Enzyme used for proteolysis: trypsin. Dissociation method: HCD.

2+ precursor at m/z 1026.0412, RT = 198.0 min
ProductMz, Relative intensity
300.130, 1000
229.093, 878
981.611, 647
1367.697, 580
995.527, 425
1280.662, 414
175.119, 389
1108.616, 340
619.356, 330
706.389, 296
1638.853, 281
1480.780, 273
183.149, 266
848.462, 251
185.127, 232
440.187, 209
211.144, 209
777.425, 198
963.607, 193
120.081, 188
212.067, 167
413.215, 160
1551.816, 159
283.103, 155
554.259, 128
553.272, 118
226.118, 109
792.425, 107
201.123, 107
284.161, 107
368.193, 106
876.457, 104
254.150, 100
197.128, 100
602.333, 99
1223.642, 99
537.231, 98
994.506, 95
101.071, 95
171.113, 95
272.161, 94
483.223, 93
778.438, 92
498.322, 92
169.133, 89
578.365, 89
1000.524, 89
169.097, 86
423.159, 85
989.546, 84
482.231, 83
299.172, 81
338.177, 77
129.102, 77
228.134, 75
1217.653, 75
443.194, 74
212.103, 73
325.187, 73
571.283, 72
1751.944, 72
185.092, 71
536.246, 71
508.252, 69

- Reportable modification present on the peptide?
  None.

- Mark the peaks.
  175.12 [y1 +R], 619.36 [y5], 706.39 [y6 +S], 777.43 [y7 +A], 848.46 [y8 +A], 995.53 [y9 +F], 1108.62 [y10 +I], 1223.64 [y11 +D], 1280.66 [y12 +G], 1367.70 [y13 +S], 1480.78 [y14 +L], 1551.82 [y15 +A], 1638.85 [y16 +S], 1751.94 [y17 +L], 229.09 [b2 +NN], 300.13 [b3 +A], 413.22 [b4 +L], 571.28 [b6 +SA], 602.33 [y5-NH3], 212.07 [b2-NH3], 283.10 [b3-NH3], 482.23 [b5-H2O], 483.22 [b5-NH3], 553.27 [b6-H2O], 554.26 [b6-NH3], 169.10 [internal PA], 185.09 [internal SP], 185.13 [internal AL], 201.12 [internal LS], 254.15 [internal ALS-H2O], 272.16 [internal ALS], 299.17 [internal NAL], 120.08 [imm(F)]

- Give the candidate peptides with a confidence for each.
  NNALSALSGDIFAASPALYR
Estimated probability: 0.90
Close rivals: n/a

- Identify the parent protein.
  TLR4 interactor with leucine rich repeats (TRIL, Q7L0X0), residues 334 to 353.

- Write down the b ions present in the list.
  b2, b3, b4 and b6.